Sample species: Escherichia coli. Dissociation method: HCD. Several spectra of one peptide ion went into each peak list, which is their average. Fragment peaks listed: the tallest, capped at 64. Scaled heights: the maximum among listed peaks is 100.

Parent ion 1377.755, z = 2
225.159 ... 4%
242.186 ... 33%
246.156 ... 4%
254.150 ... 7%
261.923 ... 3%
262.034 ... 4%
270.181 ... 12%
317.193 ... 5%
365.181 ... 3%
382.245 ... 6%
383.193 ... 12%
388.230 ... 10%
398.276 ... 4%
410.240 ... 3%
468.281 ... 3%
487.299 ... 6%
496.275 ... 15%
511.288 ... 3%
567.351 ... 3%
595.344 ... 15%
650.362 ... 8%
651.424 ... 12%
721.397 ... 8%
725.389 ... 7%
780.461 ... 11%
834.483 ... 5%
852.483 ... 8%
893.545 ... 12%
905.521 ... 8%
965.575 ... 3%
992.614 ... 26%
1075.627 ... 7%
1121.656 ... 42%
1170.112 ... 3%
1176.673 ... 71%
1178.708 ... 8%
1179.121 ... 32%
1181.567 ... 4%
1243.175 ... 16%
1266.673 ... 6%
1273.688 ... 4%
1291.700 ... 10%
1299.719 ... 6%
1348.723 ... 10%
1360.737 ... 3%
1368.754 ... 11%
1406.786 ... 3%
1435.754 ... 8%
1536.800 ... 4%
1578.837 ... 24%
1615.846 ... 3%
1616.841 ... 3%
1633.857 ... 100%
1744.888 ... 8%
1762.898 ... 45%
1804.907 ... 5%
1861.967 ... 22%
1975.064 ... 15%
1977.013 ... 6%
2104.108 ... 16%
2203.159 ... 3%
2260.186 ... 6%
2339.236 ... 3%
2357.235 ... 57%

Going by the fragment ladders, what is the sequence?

For precursor m/z 1377.755 and charge 2+: neutral mass 2753.495 Da.

Take water plus a proton (19.018) as the start and read the y series from the C-terminus:
y2 246.156: +227.138 = a gap that fits A + R, or L/I + N, or Q + V (order open)
y3 317.193: +71.037 = A
y4 388.230: +71.037 = A
y5 487.299: +99.069 = V
y6 650.362: +163.063 = Y
y7 721.397: +71.035 = A
y8 834.483: +113.086 = L/I
y9 905.521: +71.038 = A
y11 1075.627: +170.106 = a gap that fits A + V, or G + L/I (order open)
y12 1176.673: +101.046 = T
y13 1291.700: +115.027 = possibly D
y14 1348.723: +57.023 = G
y15 1435.754: +87.031 = S
y16 1536.800: +101.046 = T
y17 1633.857: +97.057 = P
y18 1762.898: +129.041 = E
y19 1861.967: +99.069 = V
y20 1975.064: +113.097 = L/I
y21 2104.108: +129.044 = E
y22 2203.159: +99.051 = V
y23 2260.186: +57.027 = G
y24 2357.235: +97.049 = P
The last y ion falls 397.27 short of MH+, which corresponds to an open gap

b ladder as read from the N-terminus, with a proton (1.007) as the base:
b? 270.181: +269.174 = a gap that fits L/I + R (order open)
b? 398.276: +128.095 = K
b? 651.424: +253.148 = a gap that fits P + R (order open)
b? 780.461: +129.037 = E
b? 893.545: +113.084 = L/I
b? 992.614: +99.069 = V
b? 1121.656: +129.042 = E
b? 1406.786: +285.130 = a gap that fits E + R, or V + W (order open)
b? 1578.837: +172.051 = a gap that fits D + G (order open)

So far the sequence reads <gap 269.174>KPGVELVEPTSG<gap 115.027>T<gap 170.106>ALAYVAA<gap 227.138>, with masses in place of the unread parts. Any L could be I.

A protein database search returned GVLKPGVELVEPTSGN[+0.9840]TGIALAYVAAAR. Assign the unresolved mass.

GVL weighs 269.174, for the gap of 269.174.
N[+0.9840] weighs 115.027, for the gap of 115.027.
GI weighs 170.106, for the gap of 170.106.
AR weighs 227.138, for the gap of 227.138.
The peptide's calculated mass is 2753.496 Da.

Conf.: confident, 99%
What each peak is:
242.186: a3
246.156: y2
254.150: int(PGV)
270.181: b3
317.193: y3
382.245: int(KPGV)
383.193: int(PGVE)
388.230: y4
398.276: b4
487.299: y5
496.275: int(PGVEL)
595.344: int(PGVELV)
650.362: y6
651.424: b7
721.397: y7
780.461: b8
834.483: y8
893.545: b9
905.521: y9
992.614: b10
1075.627: y11
1121.656: b11
1170.112: y24-H2O²⁺
1176.673: y12
1179.121: y24²⁺
1243.175: y25²⁺
1273.688: y13-H2O
1291.700: y13
1299.719: y26²⁺
1348.723: y14
1368.754: prec-H2O²⁺
1406.786: b14
1435.754: y15
1536.800: y16
1578.837: b16
1615.846: y17-H2O
1616.841: y17-NH3
1633.857: y17
1744.888: y18-H2O
1762.898: y18
1861.967: y19
1975.064: y20
2104.108: y21
2203.159: y22
2260.186: y23
2339.236: y24-H2O
2357.235: y24